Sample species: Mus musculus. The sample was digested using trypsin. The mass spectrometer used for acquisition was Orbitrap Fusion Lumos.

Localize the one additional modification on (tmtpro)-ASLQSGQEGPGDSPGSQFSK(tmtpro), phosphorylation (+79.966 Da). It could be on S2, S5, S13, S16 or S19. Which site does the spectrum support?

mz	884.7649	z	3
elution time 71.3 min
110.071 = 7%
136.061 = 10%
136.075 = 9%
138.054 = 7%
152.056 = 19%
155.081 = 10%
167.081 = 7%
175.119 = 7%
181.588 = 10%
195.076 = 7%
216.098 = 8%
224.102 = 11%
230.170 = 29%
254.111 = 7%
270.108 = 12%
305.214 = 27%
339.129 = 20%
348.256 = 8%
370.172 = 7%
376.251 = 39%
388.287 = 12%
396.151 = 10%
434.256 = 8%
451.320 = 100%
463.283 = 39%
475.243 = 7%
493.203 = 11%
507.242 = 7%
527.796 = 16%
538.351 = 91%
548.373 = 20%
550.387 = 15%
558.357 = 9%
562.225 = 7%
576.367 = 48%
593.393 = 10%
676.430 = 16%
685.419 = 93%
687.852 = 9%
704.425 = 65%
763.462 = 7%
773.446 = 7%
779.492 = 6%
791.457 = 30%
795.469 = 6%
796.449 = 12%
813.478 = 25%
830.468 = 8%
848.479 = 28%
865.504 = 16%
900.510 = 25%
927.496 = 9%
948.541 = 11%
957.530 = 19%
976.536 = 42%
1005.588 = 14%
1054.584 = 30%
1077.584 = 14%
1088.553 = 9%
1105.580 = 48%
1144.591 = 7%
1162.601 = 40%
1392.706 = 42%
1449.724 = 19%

The site of modification is S13; the peptide is (tmtpro)-ASLQSGQEGPGDS(ph)PGSQFSK(tmtpro). ion(s): y5 at 900.510, y6 at 957.530 and y7 at 1054.584 | fits: S13 | does not fit: S16. On the basis of y2 at 538.351, y3 at 685.419 and y7 at 1054.584, the site that fits is S13, not S19. Placement on S13 fits b7 at 976.536, b8 at 1105.580 and b9 at 1162.601; placement on S5 does not.

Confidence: 0.99
Peak annotations:
451.320  y1
538.351  y2
685.419  y3
813.478  y4
900.510  y5
957.530  y6
1054.584  y7
527.796  y7(2+)
376.251  b1
463.283  b2
576.367  b3
704.425  b4
791.457  b5
848.479  b6
976.536  b7
1105.580  b8
1162.601  b9
795.469  y4-18
796.449  y4-17
1392.706  y11-98
1449.724  y12-98
558.357  b3-18
773.446  b5-18
830.468  b6-18
1088.553  b8-17
1144.591  b9-18
348.256  a1
548.373  a3
676.430  a4
763.462  a5
948.541  a7
1077.584  a8
155.081  int GP
216.098  int QS
270.108  int PGD
370.172  int PGSQ
305.214  tag ion